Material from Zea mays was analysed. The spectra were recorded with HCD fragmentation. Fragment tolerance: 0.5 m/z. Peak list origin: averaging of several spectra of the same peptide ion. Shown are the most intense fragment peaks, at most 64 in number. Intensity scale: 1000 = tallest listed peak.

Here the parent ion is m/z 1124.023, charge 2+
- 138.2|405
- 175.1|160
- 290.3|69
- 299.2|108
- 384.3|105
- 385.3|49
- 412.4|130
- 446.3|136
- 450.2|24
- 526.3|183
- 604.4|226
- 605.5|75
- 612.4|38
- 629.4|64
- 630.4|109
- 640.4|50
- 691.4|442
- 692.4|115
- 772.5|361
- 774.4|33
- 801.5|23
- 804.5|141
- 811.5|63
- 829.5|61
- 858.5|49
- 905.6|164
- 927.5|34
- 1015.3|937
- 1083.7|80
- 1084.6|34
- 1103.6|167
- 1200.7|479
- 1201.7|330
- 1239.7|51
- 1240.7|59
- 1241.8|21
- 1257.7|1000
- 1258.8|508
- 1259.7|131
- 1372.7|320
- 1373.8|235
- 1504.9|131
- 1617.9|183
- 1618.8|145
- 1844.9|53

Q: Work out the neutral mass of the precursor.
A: M = (m/z − 1.00728) × 2 = 2246.031 Da.

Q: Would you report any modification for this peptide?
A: Yes, it has oxidation on M2.

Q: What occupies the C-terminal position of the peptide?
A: The residue is arginine (R).

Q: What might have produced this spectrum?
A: AM[+15.9949]PSGGLNMDGPPTTLSGTGVDR
Confidence: 99%
Other candidates: -

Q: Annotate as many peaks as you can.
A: 175.1: y1, 290.3: y2, 446.3: y4, 604.4: y6, 691.4: y7, 804.5: y8, 905.6: y9, 1103.6: y11, 1200.7: y12, 1257.7: y13, 629.4: y13²⁺, 1372.7: y14, 1617.9: y16, 1844.9: y19, 1015.3: y21²⁺, 630.4: b7, 1239.7: y13-H2O, 1240.7: y13-NH3, 299.2: b3-NH3, 612.4: b7-H2O, 858.5: b9-NH3, 605.5: y6 M+1, 692.4: y7 M+1, 1201.7: y12 M+1, 1241.8: y13-NH3 M+1, 1258.8: y13 M+1, 1373.8: y14 M+1, 1618.8: y16 M+1

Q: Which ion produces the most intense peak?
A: m/z 1257.7 is due to y13, that is, the last 13 residues (GPPTTLSGTGVDR), charge 1+.

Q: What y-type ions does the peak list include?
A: y1, y2, y4, y6, y7, y8, y9, y11, y12, y13, y14, y16, y19 and y21.